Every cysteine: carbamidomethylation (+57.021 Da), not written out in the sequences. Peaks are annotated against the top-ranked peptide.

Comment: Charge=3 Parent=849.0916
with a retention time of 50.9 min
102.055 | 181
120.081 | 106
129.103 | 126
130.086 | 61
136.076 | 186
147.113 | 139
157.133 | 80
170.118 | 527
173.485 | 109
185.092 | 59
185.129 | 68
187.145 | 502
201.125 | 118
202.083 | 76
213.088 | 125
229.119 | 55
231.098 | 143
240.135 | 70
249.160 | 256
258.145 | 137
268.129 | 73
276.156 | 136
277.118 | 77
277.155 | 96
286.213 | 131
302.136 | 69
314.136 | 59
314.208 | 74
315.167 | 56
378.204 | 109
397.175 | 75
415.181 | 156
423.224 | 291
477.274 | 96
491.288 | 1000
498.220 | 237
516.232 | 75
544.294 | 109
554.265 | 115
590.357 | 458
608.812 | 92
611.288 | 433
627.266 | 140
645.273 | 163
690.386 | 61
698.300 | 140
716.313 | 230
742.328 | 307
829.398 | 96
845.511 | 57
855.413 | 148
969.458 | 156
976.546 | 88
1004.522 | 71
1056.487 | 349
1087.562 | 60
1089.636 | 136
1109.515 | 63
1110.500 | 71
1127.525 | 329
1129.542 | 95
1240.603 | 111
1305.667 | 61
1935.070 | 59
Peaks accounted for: 102.055 immonium E | 120.081 immonium F | 129.103 y1-18 | 130.086 y1-17 | 136.076 immonium Y | 147.113 y1 | 157.133 int(AL-28) | 185.092 int(PS) | 185.129 int(AL) | 202.083 int(SN) | 213.088 int(TE-18) | 231.098 int(TE) | 249.160 a2 | 258.145 y2-18 | 276.156 y2 | 277.118 int(FE) | 277.155 b2 | 286.213 int(K[+86.0368]V-28) | 302.136 int(TEA) | 314.208 int(K[+86.0368]V) | 315.167 int(SNL) | 378.204 int(YK[+86.0368]) | 415.181 int(PSTE) | 423.224 y3 | 477.274 int(YK[+86.0368]V) | 491.288 b3 | 516.232 int(PSTET) | 544.294 b9-18^2 | 554.265 y4 | 590.357 b4 | 608.812 b10-18^2 | 611.288 y5 | 645.273 int(PSTETE) | 742.328 y6 | 855.413 y7 | 969.458 y8 | 1056.487 y9 | 1087.562 b9-18 | 1109.515 y10-18 | 1110.500 y10-17 | 1127.525 y10 | 1240.603 y11 | 1305.667 b11
Candidate sequences:
1. IYK[+86.0368]VPSTETEALASNLMGMFEK	90%
Mods: hydroxyisobutyrylation on K3
Formula: C113H181N25O37S2
Theoretical neutral mass: 2544.2492 Da
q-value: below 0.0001
Species: Mus musculus

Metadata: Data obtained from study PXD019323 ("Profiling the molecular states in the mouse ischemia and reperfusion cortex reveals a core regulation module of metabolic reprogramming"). The sample was sourced from Mus musculus. The study examines how lactate accumulating during the ischemia stage of ischemic stroke affects brain injury through protein lysine lactylation. Label-free proteome and lactylproteome profiling compared mouse ischemic cortex from sham mice, mice after 6 h ischemia, and mice after 1.5 h ischemia plus 24 h reperfusion, with three replicates per group. The digestion used trypsin. The fragmentation method was HCD, and the measurements were made on Q Exactive Plus.